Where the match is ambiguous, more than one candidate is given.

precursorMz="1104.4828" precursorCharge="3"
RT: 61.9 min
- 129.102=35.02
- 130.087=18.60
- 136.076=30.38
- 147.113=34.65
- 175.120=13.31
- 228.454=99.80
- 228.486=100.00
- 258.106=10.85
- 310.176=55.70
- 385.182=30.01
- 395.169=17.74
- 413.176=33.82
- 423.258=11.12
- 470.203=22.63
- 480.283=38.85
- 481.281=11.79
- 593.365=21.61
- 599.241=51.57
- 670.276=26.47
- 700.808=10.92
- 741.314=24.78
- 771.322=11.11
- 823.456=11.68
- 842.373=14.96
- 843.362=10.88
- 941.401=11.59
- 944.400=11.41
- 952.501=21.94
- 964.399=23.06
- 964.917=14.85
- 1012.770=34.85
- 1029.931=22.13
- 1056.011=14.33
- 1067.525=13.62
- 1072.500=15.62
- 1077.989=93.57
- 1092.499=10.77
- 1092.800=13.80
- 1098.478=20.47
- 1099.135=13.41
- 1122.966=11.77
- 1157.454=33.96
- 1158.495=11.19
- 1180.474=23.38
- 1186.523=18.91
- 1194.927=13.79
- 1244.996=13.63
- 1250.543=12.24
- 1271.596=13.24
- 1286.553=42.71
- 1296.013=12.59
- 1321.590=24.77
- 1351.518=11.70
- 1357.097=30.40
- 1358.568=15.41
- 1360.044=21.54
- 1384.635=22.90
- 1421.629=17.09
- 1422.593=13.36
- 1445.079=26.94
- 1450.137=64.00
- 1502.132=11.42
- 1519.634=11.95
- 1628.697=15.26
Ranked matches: {"SSTHGEAAAETDSRPADEDMWDETELGLYK": 0.99}
PTMs: none | Calculated monoisotopic mass: 3310.4208 Da | Explained intensity: 68% | Cleavages seen: 21 of 29 | Protein: E3 ubiquitin-protein ligase UHRF1 (UHRF1, Q96T88) | Taxon: Homo sapiens | Stretches of unproven order: S1-T3, T11-D12, S13-R14, P15-D17, E18-D19, T24-E25
Labelled peaks: 129.102 y1-H2O, 130.087 y1-NH3, 136.076 immonium Y, 147.113 y1, 258.106 b3-H2O, 310.176 y2, 385.182 a4, 395.169 b4-H2O, 413.176 b4, 423.258 y3, 470.203 b5, 480.283 y4, 593.365 y5, 599.241 b6, 670.276 b7, 700.808 b14++, 741.314 b8, 823.456 y7, 842.373 b17++, 941.401 b10, 952.501 y8, 964.399 b19++, 1012.770 y27+++, 1029.931 b20++, 1067.525 y9, 1077.989 y18++, 1098.478 prec-H2O+++, 1122.966 b21++, 1157.454 b12, 1180.474 b22++, 1244.996 b23++, 1250.543 y21++, 1321.590 y23++, 1351.518 b25-NH3++, 1357.097 y24++, 1360.044 b25++, 1384.635 y11, 1421.629 y25++, 1445.079 b27++, 1450.137 y26++, 1628.697 y13

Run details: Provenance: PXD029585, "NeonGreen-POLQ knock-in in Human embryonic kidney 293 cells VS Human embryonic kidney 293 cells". Sample organism: Homo sapiens. Recorded for this sample: strain: HEK-293T; material: nuclear extract; extract: mNeonGreen-Trap immunoprecipitation. Digestion enzyme: trypsin. MS/MS on Orbitrap Exploris 480, fragmentation by HCD.